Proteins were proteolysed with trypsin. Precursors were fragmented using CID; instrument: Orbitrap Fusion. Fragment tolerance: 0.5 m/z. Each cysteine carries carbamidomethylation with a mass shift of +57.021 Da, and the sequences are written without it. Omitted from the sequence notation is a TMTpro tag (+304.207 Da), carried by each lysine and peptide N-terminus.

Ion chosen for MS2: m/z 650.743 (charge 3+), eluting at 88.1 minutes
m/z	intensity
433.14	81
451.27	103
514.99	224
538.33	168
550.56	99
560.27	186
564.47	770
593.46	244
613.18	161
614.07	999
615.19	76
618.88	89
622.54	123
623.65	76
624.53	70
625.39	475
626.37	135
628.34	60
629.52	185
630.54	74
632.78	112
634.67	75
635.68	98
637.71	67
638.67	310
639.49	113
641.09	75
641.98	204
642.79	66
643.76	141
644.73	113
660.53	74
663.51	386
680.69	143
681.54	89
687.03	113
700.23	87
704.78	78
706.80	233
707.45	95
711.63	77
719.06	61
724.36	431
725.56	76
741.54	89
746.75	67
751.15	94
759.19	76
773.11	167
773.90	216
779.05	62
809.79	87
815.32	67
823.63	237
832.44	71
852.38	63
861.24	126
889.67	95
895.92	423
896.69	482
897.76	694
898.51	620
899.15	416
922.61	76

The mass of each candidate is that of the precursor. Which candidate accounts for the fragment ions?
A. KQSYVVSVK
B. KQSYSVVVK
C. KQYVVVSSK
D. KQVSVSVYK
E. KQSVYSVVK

Option C, KQYVVVSSK. Matched fragment ions of the b and y series: 4 for A, 3 for B, 12 for C, 4 for D and 4 for E.

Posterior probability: 0.99
Fragment ions:
m/z 451.27: y1
m/z 538.33: y2
m/z 625.39: y3
m/z 724.36: y4
m/z 823.63: y5
m/z 922.61: y6
m/z 514.99: b3++
m/z 564.47: b4++
m/z 614.07: b5++
m/z 663.51: b6++
m/z 626.37: y3 isotope
m/z 725.56: y4 isotope